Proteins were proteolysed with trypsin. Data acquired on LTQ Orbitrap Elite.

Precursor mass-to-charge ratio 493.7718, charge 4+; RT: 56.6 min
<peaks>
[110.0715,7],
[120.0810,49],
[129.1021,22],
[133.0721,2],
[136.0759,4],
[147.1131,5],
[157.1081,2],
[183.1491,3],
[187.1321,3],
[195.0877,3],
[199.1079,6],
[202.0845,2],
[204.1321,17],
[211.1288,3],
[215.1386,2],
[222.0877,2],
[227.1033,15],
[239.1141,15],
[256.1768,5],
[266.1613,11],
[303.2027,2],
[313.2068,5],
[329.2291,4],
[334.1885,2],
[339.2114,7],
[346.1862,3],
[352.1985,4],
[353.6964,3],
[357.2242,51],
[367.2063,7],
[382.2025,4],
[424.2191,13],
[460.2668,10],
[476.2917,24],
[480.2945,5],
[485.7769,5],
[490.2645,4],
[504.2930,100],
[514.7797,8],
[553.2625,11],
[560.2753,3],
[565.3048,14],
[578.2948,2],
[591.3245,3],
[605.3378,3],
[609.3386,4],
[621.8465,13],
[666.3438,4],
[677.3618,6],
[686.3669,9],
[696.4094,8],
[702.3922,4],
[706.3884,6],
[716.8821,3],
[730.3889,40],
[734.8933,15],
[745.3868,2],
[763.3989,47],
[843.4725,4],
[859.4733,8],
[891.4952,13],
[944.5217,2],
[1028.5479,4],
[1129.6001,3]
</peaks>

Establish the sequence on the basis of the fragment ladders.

A neutral mass of 1971.058 Da follows from the precursor at m/z 493.7718 with charge 4+.

y ions, from the C-terminus, starting at water plus a proton (19.018):
y1 147.1131: +128.0953 = K
y2 204.1321: +57.0190 = G
y4 424.2191: +220.0870 = a gap that fits G + Y (order open)
y5 553.2625: +129.0434 = E
y6 666.3438: +113.0813 = L/I
y7 763.3989: +97.0551 = P
y8 891.4952: +128.0963 = K
y9 1028.5479: +137.0527 = H
y10 1129.6001: +101.0522 = T
Remaining mass between the last y ion and MH+: 842.47 = a gap of unknown composition

b ions read from the N-terminal end; the starting point is a proton (1.007):
b2 256.1768: +255.1695 = a gap that fits R + V (order open)
b3 357.2242: +101.0474 = T
b4 504.2930: +147.0688 = F
b6 730.3889: +226.0959 = a gap that fits E + P (order open)
b7 843.4725: +113.0836 = L/I
b8 944.5217: +101.0492 = T

Together the steps give <255.1695>TF<226.0959>LTHKPLE<220.0870>GK, with each open stretch written as its mass. L is written for L/I.

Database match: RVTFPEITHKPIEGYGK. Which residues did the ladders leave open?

Gap 255.1695 -> RV (255.170)
Gap 226.0959 -> PE (226.095)
Gap 220.0870 -> GY (220.085)
The peptide's calculated mass is 1971.058 Da.

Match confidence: 0.99
Assignments: [(147.1131, "y1"), (204.1321, "y2"), (424.2191, "y4"), (553.2625, "y5"), (666.3438, "y6"), (763.3989, "y7"), (382.2025, "y7 2+"), (891.4952, "y8"), (1028.5479, "y9"), (514.7797, "y9 2+"), (1129.6001, "y10"), (565.3048, "y10 2+"), (621.8465, "y11 2+"), (686.3669, "y12 2+"), (734.8933, "y13 2+"), (490.2645, "y13 3+"), (256.1768, "b2"), (357.2242, "b3"), (504.2930, "b4"), (730.3889, "b6"), (843.4725, "b7"), (944.5217, "b8"), (605.3378, "b10 2+"), (129.1021, "y1-H2O"), (745.3868, "y7-H2O"), (677.3618, "y12-H2O 2+"), (120.0810, "b2-NH3 2+"), (339.2114, "b3-H2O"), (329.2291, "a3"), (702.3922, "a6"), (199.1079, "internal PE-CO"), (215.1386, "internal IT"), (227.1033, "internal PE"), (239.1141, "internal TH"), (266.1613, "internal HK"), (334.1885, "internal ITH-H2O"), (352.1985, "internal ITH"), (367.2063, "internal THK"), (480.2945, "internal ITHK"), (560.2753, "internal PIEGY"), (578.2948, "internal PEITH"), (706.3884, "internal PEITHK"), (110.0715, "imm(H)"), (136.0759, "imm(Y)")]